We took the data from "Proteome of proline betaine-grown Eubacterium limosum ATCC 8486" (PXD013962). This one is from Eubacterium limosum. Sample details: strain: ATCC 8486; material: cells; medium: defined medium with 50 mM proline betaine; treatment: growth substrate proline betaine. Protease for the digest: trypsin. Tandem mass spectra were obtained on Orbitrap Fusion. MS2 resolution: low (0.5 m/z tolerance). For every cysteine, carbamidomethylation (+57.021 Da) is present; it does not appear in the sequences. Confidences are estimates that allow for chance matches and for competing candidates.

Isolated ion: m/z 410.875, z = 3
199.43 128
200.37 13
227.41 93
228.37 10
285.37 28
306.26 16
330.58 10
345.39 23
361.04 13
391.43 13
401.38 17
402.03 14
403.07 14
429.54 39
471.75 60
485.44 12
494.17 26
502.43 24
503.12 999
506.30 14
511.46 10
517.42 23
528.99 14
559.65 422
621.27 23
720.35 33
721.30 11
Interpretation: ILFHVDDTDR
Conf.: near certain
PTMs: none
Chemical formula: C54H83N15O18
Explained intensity: 83%
Cleavages seen: 5 of 9
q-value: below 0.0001
Order not shown by the fragments: D6-R10
Ion assignments:
m/z 199.43: a2
m/z 227.41: b2
m/z 429.54: y7++
m/z 503.12: y8++
m/z 559.65: y9++
m/z 621.27: y5
m/z 720.35: y6
m/z 721.30: y6 isotope